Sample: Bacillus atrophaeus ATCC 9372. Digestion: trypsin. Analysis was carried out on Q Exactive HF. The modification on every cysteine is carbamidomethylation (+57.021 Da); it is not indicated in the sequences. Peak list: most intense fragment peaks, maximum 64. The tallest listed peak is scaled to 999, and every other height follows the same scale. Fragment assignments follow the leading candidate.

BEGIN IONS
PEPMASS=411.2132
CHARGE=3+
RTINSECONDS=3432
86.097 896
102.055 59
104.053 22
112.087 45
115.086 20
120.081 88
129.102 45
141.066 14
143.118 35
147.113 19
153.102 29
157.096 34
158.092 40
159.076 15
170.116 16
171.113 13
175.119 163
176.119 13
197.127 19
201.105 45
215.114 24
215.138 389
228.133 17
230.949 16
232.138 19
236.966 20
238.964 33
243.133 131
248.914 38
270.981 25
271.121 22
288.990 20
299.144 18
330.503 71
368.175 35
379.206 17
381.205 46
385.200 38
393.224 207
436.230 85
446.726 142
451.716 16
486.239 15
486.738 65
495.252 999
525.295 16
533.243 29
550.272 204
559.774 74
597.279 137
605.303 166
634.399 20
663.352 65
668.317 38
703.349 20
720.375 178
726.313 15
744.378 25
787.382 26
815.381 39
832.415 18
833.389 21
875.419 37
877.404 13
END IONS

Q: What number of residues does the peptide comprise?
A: A total of 10 residues.

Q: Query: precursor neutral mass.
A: First m/z − 1.00728, then × 3: 1230.618 Da.

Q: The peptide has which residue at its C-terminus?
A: Arginine (R).

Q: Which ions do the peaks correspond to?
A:
86.097 immonium L/I
102.055 immonium E
104.053 immonium M
112.087 immonium R-NH3
120.081 immonium F
158.092 y1-NH3+
175.119 y1+
215.138 a2+
243.133 b2+
330.503 y8+++
381.205 y6++
385.200 internal PMR
393.224 y3+
446.726 y7++
486.738 y8-NH3++
495.252 y8++
559.774 y9++
597.279 internal PMRPD
605.303 y5+
668.317 internal PMRPDA
744.378 y6-NH3+
875.419 y7-NH3+

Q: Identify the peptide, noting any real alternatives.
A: IEPMRPDAFR - 99%
Likely co-fragmented peptide: VGINGFGR, 2+, precursor 410.23. Ions: b2+ 157.096, y2+ 232.138, y3+ 379.206, y4+ 436.230, y5+ 550.272, y6+ 663.352, y7+ 720.375